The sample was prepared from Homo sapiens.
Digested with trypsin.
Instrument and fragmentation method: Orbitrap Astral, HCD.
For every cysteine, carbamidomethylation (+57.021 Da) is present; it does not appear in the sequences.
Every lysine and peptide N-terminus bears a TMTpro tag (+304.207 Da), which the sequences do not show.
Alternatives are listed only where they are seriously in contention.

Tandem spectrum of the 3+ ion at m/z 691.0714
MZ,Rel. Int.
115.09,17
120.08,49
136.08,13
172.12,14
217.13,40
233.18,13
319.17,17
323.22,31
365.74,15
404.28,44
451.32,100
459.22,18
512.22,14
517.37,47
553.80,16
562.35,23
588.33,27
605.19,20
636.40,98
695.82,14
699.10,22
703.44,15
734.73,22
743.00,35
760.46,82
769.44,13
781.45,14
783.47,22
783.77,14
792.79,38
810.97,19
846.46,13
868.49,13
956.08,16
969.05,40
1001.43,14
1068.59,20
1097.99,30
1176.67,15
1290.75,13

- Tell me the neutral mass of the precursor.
  M = (m/z − 1.00728) × 3 = 2070.192 Da.

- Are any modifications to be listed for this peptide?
  Nope.

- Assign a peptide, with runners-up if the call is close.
  VIWGPFGGGIFGQK
P(correct): 99%

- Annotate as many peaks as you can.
  y1 = 451.32, y3 = 636.40, y4 = 783.47, b1 = 404.28, b2 = 517.37, b3 = 703.44, b4 = 760.46, y2-NH3 = 562.35, Imm-F = 120.08

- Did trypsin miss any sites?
  No missed sites.

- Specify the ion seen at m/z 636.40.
  The peak at m/z 636.40 comes from y3, that is, the last 3 residues (GQK), charge 1+.

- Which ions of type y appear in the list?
  y1, y3 and y4.

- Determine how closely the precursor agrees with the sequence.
  From the calculated m/z, 691.0710, an error of +0.6 ppm follows.